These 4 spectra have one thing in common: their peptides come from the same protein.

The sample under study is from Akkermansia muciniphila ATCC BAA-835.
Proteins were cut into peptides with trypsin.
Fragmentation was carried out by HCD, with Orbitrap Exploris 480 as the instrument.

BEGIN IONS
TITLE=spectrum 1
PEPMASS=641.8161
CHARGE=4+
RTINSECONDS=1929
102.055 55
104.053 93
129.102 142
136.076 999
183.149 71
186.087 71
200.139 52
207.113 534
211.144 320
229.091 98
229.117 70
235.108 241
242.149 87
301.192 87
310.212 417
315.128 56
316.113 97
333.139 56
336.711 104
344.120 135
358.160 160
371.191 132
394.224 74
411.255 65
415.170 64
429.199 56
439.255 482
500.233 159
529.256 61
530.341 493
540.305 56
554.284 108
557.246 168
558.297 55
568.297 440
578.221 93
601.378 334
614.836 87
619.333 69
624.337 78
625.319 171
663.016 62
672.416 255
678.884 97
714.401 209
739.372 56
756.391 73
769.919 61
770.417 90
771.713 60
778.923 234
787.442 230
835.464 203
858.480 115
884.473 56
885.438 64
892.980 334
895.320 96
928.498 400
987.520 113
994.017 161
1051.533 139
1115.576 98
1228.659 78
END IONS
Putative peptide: YANNDMADLEAKLQEADAAGARVK - high, 99%
Peak annotations:
102.055	imm. E
104.053	imm. M
129.102	y1-H2O
136.076	imm. Y
186.087	internal AN
200.139	internal AK
207.113	a2
229.091	internal NN
229.117	internal DL
235.108	b2
242.149	internal LQ
301.192	y6(2+)
315.128	internal DAAG
316.113	internal EAD
336.711	y7(2+)
344.120	internal NND
358.160	internal DLE
371.191	internal LQE
394.224	y8(2+)
429.199	internal ADLE
530.341	y5
558.297	y11(2+)
578.221	b5
601.378	y6
614.836	y12(2+)
619.333	y18(3+)
663.016	y19(3+)
672.416	y7
678.884	y13(2+)
714.401	y14(2+)
739.372	y21(3+)
769.919	y15-H2O(2+)
770.417	y8-NH3
778.923	y15(2+)
787.442	y8
835.464	y16(2+)
858.480	y9
884.473	y17-NH3(2+)
892.980	y17(2+)
895.320	b8
928.498	y18(2+)
987.520	y10
994.017	y19(2+)
1051.533	y20(2+)
1115.576	y11
1228.659	y12

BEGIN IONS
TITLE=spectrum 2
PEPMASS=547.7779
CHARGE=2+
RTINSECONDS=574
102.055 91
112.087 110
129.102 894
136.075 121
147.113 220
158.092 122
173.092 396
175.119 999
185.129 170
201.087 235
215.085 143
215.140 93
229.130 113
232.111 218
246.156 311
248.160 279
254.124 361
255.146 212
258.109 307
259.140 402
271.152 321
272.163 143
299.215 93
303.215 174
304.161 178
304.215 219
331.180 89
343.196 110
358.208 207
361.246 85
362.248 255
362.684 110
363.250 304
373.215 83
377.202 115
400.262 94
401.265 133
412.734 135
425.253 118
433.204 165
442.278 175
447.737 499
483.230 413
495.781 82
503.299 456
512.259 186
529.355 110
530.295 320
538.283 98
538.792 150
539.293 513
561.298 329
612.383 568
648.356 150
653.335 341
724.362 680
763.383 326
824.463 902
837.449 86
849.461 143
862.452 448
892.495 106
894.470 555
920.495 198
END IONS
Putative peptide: AEGLYKEER - high, 99%
Peak annotations:
102.055	imm. E
112.087	imm. R-NH3
136.075	imm. Y
158.092	y1-NH3
173.092	a2
175.119	y1
201.087	b2
258.109	b3
304.161	y2
362.684	y5(2+)
433.204	y3
447.737	y7(2+)
512.259	y8(2+)
561.298	y4
724.362	y5
837.449	y6
894.470	y7
Looks chimeric with: NRPDAVPVAR (2+, m/z 547.81): y2 246.156, b2 271.152, y4 442.278, b4 483.230, y6 612.383, b6 653.335, y8 824.463, b8 849.461, b9 920.495

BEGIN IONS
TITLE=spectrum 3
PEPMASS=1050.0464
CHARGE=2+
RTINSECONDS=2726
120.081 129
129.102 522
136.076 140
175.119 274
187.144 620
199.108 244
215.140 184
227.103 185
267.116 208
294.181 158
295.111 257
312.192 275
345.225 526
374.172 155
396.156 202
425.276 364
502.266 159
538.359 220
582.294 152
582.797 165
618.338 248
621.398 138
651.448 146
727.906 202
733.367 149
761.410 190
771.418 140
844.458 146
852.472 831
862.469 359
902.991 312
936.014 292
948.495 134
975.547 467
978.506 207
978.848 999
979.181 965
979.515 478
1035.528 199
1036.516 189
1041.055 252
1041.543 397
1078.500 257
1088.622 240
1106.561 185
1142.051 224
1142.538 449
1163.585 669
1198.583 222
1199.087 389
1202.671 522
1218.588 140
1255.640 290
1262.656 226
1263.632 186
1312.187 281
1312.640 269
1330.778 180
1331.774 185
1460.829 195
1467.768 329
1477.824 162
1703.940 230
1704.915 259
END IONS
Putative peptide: MYTPEFKNILTSTLDGLR - high, 99%
Peak annotations:
120.081	imm. F
136.076	imm. Y
175.119	y1
267.116	a2
295.111	b2
345.225	y3
374.172	internal PEF
396.156	b3
502.266	internal PEFK
761.410	y7
844.458	y8-H2O
852.472	y15(2+)
862.469	y8
902.991	y16(2+)
975.547	y9
1041.055	parent-H2O(2+)
1041.543	parent-NH3(2+)
1088.622	y10
1202.671	y11
1330.778	y12
1331.774	y12 isotope
1460.829	y13-NH3
1477.824	y13
1703.940	y15
Looks chimeric with: TIPTLLIIKDGEIMDTMVGASSKDAIMQR (3+, m/z 1049.89): b2 215.140, b3 312.192, y5 618.338, y6 733.367, y8 948.495, y9 1035.528, y10 1106.561, y11 1163.585, y12 1262.656

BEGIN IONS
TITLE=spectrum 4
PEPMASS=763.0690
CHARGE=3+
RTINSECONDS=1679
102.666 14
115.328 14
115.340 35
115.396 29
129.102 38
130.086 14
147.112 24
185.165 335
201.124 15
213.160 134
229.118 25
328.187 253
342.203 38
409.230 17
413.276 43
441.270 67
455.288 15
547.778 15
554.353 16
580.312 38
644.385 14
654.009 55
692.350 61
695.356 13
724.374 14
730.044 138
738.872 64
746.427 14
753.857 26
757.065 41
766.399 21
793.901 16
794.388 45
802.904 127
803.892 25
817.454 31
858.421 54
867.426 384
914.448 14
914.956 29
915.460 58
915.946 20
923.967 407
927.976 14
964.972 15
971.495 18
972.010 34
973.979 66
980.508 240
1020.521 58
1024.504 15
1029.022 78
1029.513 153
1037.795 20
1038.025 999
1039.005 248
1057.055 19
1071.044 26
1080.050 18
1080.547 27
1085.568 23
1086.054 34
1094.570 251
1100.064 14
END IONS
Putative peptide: VLDLLEQSTEARDRVEANTK - high, 99%
Peak annotations:
129.102	y1-H2O
130.086	y1-NH3
147.112	y1
185.165	a2
201.124	internal LD-CO
213.160	b2
229.118	internal LD
328.187	b3
342.203	internal LDL
409.230	y7(2+)
413.276	a4
441.270	b4
455.288	internal LDLL
554.353	b5
580.312	y10(2+)
654.009	y17(3+)
692.350	y18(3+)
695.356	y12(2+)
730.044	y19(3+)
738.872	y13(2+)
757.065	parent-H2O(3+)
793.901	y14-H2O(2+)
794.388	y14-NH3(2+)
802.904	y14(2+)
817.454	y7
858.421	y15-H2O(2+)
867.426	y15(2+)
914.956	y16-H2O(2+)
915.460	y8-NH3
923.967	y16(2+)
927.976	b16(2+)
971.495	y17-H2O(2+)
980.508	y17(2+)
1020.521	b18(2+)
1029.022	y18-H2O(2+)
1029.513	y18-NH3(2+)
1038.025	y18(2+)
1071.044	b19(2+)
1085.568	y19-H2O(2+)
1086.054	y19-NH3(2+)
1094.570	y19(2+)

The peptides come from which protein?
2-amino-3-ketobutyrate coenzyme A ligase (kbl, B2ULD3).

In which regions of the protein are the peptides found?
MYTPEFKNILTSTLDGLR (1-18), AEGLYKEER (19-27), YANNDMADLEAKLQEADAAGARVK (154-177), VLDLLEQSTEARDRVEANTK (289-308).

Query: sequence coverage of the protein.
18% coverage, from 71 of 399 residues.